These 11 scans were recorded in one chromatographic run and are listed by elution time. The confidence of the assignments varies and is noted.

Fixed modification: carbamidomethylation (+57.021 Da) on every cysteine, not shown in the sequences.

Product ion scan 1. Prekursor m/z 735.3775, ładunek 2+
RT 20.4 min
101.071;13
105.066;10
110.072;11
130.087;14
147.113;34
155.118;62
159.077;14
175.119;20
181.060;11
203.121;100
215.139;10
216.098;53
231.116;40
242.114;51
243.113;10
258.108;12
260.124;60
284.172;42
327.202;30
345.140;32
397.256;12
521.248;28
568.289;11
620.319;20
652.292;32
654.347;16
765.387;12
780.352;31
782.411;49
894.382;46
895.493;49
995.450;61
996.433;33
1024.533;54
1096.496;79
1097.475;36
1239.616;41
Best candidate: VMSQEIQEQLHK
Confidence in the match: almost certain
Explained intensity: 50%; Precursor neutral mass: 1468.740 Da
Fragment ions:
  147.113 y1
  284.172 y2
  397.256 y3
  654.347 y5
  782.411 y6
  895.493 y7
  1024.533 y8
  1239.616 y10
  620.319 y10(2+)
  231.116 b2
  130.087 y1-17
  765.387 y6-17
  568.289 y9-17(2+)
  203.121 a2
  216.098 int(SQ)
  258.108 int(QE)
  345.140 int(SQE)
  101.071 Imm-Q
  110.072 Imm-H
Another precursor seems to contribute: TGTLTTNQMSVCR/2 at m/z 734.85, with b2 159.077, y1 175.119, b3 260.124, y4 521.248, y5 652.292, y6 780.352

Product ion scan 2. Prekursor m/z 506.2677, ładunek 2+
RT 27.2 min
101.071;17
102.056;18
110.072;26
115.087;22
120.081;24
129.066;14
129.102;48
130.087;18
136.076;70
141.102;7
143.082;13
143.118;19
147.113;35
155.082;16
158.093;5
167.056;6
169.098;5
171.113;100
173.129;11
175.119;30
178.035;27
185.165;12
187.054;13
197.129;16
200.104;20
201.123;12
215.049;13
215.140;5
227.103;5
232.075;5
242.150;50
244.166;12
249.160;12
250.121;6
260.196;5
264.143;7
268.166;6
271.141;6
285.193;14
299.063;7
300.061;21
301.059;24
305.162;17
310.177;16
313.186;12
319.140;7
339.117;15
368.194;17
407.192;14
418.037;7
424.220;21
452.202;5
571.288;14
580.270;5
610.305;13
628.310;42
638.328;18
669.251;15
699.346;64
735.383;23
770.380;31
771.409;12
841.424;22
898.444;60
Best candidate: LGAAAGFNYK
Confidence in the match: almost certain
Explained intensity: 62%; Precursor neutral mass: 1010.521 Da
Fragment ions:
  147.113 y1
  310.177 y2
  424.220 y3
  571.288 y4
  628.310 y5
  699.346 y6
  770.380 y7
  841.424 y8
  898.444 y9
  171.113 b2
  242.150 b3
  313.186 b4
  129.102 y1-18
  130.087 y1-17
  407.192 y3-17
  143.118 a2
  285.193 a4
  101.071 int(GA-28)
  115.087 int(AA-28)
  129.066 int(GA)
  143.082 int(AA)
  200.104 int(GAA)
  271.141 int(GAAA)
  319.140 int(GFN)
  120.081 Imm-F
  136.076 Imm-Y

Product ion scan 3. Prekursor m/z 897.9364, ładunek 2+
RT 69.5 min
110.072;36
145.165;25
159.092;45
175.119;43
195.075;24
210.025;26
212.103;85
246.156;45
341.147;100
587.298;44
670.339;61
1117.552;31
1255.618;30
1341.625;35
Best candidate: NPEISHMLNNPELMR
Confidence in the match: highly likely
Explained intensity: 51%; Precursor neutral mass: 1793.858 Da
Fragment ions:
  175.119 y1
  1117.552 y9
  212.103 b2
  341.147 b3
  195.075 b2-17
  110.072 Imm-H

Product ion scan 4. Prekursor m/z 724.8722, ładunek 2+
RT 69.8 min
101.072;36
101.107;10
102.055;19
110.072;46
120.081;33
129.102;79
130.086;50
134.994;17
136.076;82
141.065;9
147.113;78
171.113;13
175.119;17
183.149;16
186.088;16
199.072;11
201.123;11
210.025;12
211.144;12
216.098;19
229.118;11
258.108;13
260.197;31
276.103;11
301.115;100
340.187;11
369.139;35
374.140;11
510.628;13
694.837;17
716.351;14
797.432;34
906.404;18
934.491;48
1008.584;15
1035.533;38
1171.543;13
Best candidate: ANDLTHSLSSYLK
Confidence in the match: almost certain
Explained intensity: 65%; Precursor neutral mass: 1447.730 Da
Fragment ions:
  147.113 y1
  260.197 y2
  797.432 y7
  934.491 y8
  1035.533 y9
  186.088 b2
  301.115 b3
  129.102 y1-18
  130.086 y1-17
  1171.543 b11-18
  716.351 prec-17(2+)
  201.123 int(SL)
  229.118 int(DL)
  101.107 Imm-K
  110.072 Imm-H
  136.076 Imm-Y

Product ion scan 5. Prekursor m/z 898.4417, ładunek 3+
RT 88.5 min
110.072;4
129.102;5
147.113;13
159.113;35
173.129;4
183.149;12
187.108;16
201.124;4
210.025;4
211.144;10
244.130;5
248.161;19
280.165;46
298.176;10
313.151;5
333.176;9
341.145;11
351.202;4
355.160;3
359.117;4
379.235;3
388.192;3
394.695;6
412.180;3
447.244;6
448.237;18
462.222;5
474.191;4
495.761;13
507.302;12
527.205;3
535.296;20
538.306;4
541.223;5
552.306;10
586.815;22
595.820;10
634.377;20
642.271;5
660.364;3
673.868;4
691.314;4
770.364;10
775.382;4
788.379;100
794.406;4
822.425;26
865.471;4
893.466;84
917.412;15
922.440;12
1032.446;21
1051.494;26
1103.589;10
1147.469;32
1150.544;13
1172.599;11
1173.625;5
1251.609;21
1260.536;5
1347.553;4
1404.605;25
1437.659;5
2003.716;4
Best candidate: LGQHVVGMAPLSVGSLDDEPGGEAETK
Confidence in the match: almost certain
Explained intensity: 82%; Precursor neutral mass: 2692.303 Da
Fragment ions:
  147.113 y1
  248.161 y2
  448.237 y4
  691.314 y7
  788.379 y8
  394.695 y8(2+)
  917.412 y9
  1032.446 y10
  1147.469 y11
  1260.536 y12
  1404.605 y14
  535.296 b5
  634.377 b6
  822.425 b8
  893.466 b9
  447.244 b9(2+)
  495.761 b10(2+)
  1103.589 b11
  552.306 b11(2+)
  595.820 b12(2+)
  673.868 b14(2+)
  129.102 y1-18
  770.364 y8-18
  1173.625 b12-17
  586.815 b12-18(2+)
  1150.544 b24-17(2+)
  507.302 a5
  865.471 a9
  159.113 int(SV-28)
  173.129 int(LS-28)
  183.149 int(PL-28)
  187.108 int(SV)
  201.124 int(LS)
  211.144 int(PL)
  244.130 int(SVG)
  280.165 int(PLS-18)
  298.176 int(PLS)
  341.145 int(EPGG)
  412.180 int(PGGEA)
  541.223 int(PGGEAE)
  110.072 Imm-H

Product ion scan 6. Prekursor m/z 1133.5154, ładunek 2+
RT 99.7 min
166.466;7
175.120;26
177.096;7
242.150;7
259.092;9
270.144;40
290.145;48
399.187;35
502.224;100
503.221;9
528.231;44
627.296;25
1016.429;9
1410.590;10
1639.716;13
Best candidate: (ac)-AGVEEVAASGSHLNGDLDPDDR
Confidence in the match: highly likely
Explained intensity: 92%; Precursor neutral mass: 2265.016 Da
Fragment ions:
  175.120 y1
  290.145 y2
  502.224 y4
  1016.429 y9
  1639.716 y16
  270.144 b3
  399.187 b4
  528.231 b5
  627.296 b6
  242.150 a3
  259.092 int(EE)

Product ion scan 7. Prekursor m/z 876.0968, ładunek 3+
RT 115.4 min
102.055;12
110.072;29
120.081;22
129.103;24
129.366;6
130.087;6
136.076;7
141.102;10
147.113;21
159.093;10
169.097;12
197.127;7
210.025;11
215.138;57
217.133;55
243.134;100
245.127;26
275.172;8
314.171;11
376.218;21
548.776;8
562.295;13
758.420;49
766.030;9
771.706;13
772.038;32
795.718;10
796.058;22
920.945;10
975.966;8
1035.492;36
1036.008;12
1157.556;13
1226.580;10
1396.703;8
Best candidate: LEAPFTQDDTLGLENSHPVWTQK
Confidence in the match: highly likely
Explained intensity: 78%; Precursor neutral mass: 2625.269 Da
Fragment ions:
  147.113 y1
  275.172 y2
  376.218 y3
  562.295 y4
  758.420 y6
  548.776 y9(2+)
  771.706 y20(3+)
  243.134 b2
  314.171 b3
  129.103 y1-18
  130.087 y1-17
  975.966 y17-17(2+)
  215.138 a2
  141.102 int(AP-28)
  169.097 int(AP)
  197.127 int(PV)
  217.133 int(PF-28)
  245.127 int(PF)
  102.055 Imm-E
  110.072 Imm-H
  120.081 Imm-F
  159.093 Imm-W
  772.038 y20(3+) isotope

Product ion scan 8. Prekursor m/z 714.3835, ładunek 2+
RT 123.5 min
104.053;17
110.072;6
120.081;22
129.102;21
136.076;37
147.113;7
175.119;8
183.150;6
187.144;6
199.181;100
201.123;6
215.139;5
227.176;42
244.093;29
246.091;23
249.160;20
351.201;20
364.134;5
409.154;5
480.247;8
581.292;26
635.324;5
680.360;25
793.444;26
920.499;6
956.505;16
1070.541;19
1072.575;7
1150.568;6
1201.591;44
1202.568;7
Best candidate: LIMNYLVTEGFK
Confidence in the match: almost certain
Explained intensity: 81%; Precursor neutral mass: 1426.752 Da
Fragment ions:
  147.113 y1
  351.201 y3
  480.247 y4
  581.292 y5
  680.360 y6
  793.444 y7
  956.505 y8
  1070.541 y9
  1201.591 y10
  227.176 b2
  635.324 b5
  129.102 y1-18
  199.181 a2
  201.123 int(VT)
  246.091 int(MN)
  409.154 int(MNY)
  104.053 Imm-M
  120.081 Imm-F
  136.076 Imm-Y

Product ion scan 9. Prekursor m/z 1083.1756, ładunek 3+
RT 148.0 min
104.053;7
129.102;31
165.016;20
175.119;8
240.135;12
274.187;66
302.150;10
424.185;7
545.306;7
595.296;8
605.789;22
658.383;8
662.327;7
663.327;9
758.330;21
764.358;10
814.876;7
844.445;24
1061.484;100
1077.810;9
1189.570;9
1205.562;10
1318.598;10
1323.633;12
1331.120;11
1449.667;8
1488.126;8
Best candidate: DVM(ox)QNHLLQM(ox)LCLVAMEKPASTNSDDVR
Confidence in the match: more likely than not
Other candidates: DVMQNHLLQM(ox)LCLVAM(ox)EKPASTNSDDVR, less likely
Precursor neutral mass: 3246.505 Da
Fragment ions (best match):
  175.119 y1
  274.187 y2
  1061.484 y10
  1189.570 y11
  595.296 y11(2+)
  1318.598 y12
  1449.667 y13
  758.330 b12(2+)
  814.876 b13(2+)
  302.150 int(VAM)
  104.053 Imm-M

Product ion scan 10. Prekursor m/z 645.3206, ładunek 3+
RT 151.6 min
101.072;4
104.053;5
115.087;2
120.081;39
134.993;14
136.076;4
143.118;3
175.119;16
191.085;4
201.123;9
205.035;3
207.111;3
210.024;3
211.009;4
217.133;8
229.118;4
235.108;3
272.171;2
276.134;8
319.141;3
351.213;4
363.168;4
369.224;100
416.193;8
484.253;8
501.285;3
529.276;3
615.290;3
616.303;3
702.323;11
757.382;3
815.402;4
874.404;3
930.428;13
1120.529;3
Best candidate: GAFSPFGNIIDLSMDPPR
Confidence in the match: almost certain
Explained intensity: 82%; Precursor neutral mass: 1932.940 Da
Fragment ions:
  175.119 y1
  272.171 y2
  369.224 y3
  484.253 y4
  615.290 y5
  702.323 y6
  815.402 y7
  930.428 y8
  276.134 b3
  363.168 b4
  351.213 y3-18
  874.404 b9-17
  101.072 a2
  201.123 int(LS)
  207.111 int(FS-28)
  229.118 int(ID)
  235.108 int(FS)
  319.141 int(FGN)
  416.193 int(PFGN)
  529.276 int(PFGNI)
  104.053 Imm-M
  120.081 Imm-F

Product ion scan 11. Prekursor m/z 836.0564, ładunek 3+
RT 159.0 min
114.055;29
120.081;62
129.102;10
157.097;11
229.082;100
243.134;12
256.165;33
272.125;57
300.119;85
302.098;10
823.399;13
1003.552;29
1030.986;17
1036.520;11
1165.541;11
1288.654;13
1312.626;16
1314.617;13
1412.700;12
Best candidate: (ac)-ADAFGDELFSVFEGDSTTAAGTKK
Confidence in the match: highly likely
Explained intensity: 75%; Precursor neutral mass: 2505.147 Da
Fragment ions:
  1036.520 y11
  1312.626 y13
  823.399 y16(2+)
  114.055 b1
  229.082 b2
  300.119 b3
  129.102 y1-18
  272.125 a3
  243.134 int(EL)
  302.098 int(GDE)
  120.081 Imm-F

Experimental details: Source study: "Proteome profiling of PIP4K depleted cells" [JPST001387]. In terms of species, the sample is from Homo sapiens. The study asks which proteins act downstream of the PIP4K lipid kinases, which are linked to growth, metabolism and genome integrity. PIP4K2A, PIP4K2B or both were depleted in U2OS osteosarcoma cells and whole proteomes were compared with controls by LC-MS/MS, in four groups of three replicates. Sample details: strain: U2OS; material: cells. For digestion, trypsin was used. Source instrument: Q Exactive.